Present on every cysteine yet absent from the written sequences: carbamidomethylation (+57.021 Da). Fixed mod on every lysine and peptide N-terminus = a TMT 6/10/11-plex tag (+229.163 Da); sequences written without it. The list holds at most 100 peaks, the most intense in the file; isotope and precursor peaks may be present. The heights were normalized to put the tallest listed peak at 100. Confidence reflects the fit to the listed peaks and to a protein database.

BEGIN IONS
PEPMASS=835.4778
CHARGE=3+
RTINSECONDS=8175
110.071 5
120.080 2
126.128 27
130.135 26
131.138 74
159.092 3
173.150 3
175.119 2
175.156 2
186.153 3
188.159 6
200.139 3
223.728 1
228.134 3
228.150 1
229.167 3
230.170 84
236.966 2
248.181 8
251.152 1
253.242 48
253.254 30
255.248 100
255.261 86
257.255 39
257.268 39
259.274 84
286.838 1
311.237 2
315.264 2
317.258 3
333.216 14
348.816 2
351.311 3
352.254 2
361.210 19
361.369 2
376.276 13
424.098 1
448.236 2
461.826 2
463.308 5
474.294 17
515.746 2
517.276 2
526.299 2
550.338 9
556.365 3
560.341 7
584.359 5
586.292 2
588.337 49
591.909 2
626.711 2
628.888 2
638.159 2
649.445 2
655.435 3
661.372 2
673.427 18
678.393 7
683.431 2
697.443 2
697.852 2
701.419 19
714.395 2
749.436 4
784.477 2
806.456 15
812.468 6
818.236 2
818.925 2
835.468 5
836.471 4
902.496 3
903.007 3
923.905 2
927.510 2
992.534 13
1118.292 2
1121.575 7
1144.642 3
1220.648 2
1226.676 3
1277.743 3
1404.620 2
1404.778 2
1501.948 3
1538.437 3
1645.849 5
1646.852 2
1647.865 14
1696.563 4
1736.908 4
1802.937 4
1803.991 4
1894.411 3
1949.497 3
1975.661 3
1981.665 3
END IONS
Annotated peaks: reporter ion at 126.128, reporter ion at 130.135, reporter ion at 131.138, immonium W at 159.092, cleaved tag at 230.170, a1+ at 333.216, b1+ at 361.210, y1+ at 376.276, y2+ at 463.308, b2+ at 474.294, y3+ at 550.338, a3+ at 560.341, internal PEK at 584.359, b3+ at 588.337, y4-NH3+ at 661.372, a4+ at 673.427, y4+ at 678.393, internal PEKV at 683.431, internal IPEK at 697.443, b4+ at 701.419, y5+ at 749.436, y6+ at 806.456, internal PEKVE at 812.468, y12++ at 902.496, b6+ at 927.510, y7+ at 992.534, y8+ at 1121.575, y9+ at 1220.648, y12+ at 1803.991
Interpretation: MLNIPEKVEWGAQSSK (0.99)
Mods: only the fixed ones | Formula: C104[13C]12H189N24[15N]3O31S | Calculated monoisotopic mass: 2503.4077 Da | Bonds covered: 14 of 15 | Residues whose order the peaks leave open: P5-E6

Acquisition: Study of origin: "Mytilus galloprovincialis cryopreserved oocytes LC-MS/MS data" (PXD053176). The material is from Mytilus galloprovincialis. Experimental condition: material: oocytes; multiplexed conditions: seawater control, DMSO 1.5 M, ethylene glycol 1.5 M, each cryoprotectant with flash freezing or monitored slow freezing; fraction: 7. Enzymatic digestion was performed using trypsin. These spectra were measured on LTQ Orbitrap Elite.